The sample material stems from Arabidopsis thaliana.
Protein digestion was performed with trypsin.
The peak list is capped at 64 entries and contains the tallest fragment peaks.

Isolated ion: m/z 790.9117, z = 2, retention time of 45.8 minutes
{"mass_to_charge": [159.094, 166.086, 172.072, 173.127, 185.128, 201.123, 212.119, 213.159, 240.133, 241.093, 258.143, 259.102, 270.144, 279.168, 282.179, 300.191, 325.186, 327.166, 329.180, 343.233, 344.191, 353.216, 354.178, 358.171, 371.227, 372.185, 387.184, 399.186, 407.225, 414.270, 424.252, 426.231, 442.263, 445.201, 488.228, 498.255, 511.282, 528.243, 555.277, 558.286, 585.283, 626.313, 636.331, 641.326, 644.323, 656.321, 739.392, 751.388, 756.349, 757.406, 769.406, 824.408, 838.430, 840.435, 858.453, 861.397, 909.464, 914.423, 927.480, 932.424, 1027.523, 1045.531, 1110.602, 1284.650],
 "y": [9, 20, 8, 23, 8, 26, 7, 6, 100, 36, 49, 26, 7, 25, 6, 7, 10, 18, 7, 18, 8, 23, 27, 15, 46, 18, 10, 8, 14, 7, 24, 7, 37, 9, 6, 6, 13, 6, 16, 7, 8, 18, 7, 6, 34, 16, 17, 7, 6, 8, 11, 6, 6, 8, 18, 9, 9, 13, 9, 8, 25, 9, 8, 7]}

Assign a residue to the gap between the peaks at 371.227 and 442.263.
The difference is 71.036, which corresponds to alanine (A), residue mass 71.037.

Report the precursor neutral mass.
The calculation (m/z − 1.00728) × 2 returns 1579.809 Da.

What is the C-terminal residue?
F, phenylalanine.

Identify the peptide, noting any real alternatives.
ASVLASDITSVGNSLF
Probability correct: 0.99

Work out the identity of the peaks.
y1+ (166.086) | internal-GN (172.072) | internal-SL-CO (173.127) | internal-LA (185.128) | internal-SL (201.123) | internal-VL (213.159) | b3-H2O+ (240.133) | internal-GNS-H2O (241.093) | b3+ (258.143) | internal-GNS (259.102) | y2+ (279.168) | internal-SVL-H2O (282.179) | internal-SVL (300.191) | a4+ (343.233) | b4-H2O+ (353.216) | internal-SVGN (358.171) | b4+ (371.227) | internal-GNSL (372.185) | internal-LASD (387.184) | a5+ (414.270) | b5-H2O+ (424.252) | b5+ (442.263) | b6-H2O+ (511.282) | b7-H2O+ (626.313) | y6+ (636.331) | b7+ (644.323) | b8-H2O+ (739.392) | b8+ (757.406) | y8+ (824.408) | b9-H2O+ (840.435) | b9+ (858.453) | b10-H2O+ (927.480) | b14-H2O+ (1284.650)

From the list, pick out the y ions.
y1, y2, y6 and y8.

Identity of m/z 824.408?
m/z: 824.408 | Ion: y8+ | Description: the last 8 residues (TSVGNSLF), charge 1+

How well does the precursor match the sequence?
Computed m/z 790.9120, giving -0.3 ppm error.

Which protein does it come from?
Cleavage and polyadenylation specificity factor subunit 1 (CPSF160, Q9FGR0), residues 411 to 426; number of other genes with the same peptide: 3.